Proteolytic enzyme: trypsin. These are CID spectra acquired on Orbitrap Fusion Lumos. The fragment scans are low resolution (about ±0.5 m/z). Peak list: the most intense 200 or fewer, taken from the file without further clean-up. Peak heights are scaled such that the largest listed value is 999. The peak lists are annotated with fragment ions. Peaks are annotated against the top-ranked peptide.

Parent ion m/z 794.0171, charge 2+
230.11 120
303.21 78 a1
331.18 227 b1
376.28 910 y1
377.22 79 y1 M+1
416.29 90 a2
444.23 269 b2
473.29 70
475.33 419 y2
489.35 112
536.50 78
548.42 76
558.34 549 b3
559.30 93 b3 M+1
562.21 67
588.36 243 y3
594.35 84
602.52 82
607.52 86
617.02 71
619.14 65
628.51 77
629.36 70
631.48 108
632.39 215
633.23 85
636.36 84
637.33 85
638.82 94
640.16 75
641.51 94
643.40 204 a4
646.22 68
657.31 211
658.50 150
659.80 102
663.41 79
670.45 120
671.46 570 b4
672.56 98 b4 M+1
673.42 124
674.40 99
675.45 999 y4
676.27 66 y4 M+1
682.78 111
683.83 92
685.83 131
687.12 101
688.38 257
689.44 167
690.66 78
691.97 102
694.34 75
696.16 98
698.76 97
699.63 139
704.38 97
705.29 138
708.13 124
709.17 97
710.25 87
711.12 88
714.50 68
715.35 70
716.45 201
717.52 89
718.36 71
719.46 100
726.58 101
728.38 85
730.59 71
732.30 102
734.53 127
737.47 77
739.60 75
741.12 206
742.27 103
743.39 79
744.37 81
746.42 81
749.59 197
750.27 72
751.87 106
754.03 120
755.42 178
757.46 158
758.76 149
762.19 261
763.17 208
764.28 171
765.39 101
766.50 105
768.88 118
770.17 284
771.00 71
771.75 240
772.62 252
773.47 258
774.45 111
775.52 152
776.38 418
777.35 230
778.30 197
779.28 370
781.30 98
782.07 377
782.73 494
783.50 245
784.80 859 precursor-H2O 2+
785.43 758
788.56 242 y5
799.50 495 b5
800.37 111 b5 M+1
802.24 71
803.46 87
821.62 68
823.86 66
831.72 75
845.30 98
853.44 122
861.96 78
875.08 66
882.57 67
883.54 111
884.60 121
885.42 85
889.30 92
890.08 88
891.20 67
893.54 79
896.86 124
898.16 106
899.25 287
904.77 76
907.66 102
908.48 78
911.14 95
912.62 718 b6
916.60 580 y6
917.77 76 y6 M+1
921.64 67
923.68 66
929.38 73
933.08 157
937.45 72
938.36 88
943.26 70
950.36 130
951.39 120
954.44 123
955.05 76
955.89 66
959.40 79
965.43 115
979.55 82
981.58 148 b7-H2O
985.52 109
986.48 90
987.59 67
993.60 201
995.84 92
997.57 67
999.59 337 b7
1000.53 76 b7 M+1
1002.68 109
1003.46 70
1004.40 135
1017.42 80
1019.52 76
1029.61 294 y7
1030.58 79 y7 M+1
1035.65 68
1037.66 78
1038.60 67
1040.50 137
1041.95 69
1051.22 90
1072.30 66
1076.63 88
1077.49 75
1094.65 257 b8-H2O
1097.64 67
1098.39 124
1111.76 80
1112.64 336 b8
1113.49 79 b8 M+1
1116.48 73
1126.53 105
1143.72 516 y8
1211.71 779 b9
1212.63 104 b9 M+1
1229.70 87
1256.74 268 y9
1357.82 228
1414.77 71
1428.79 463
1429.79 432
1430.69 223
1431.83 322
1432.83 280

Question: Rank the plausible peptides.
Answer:
* [+229.1629]-TINLQISLVK[+229.1629], near certain, 99%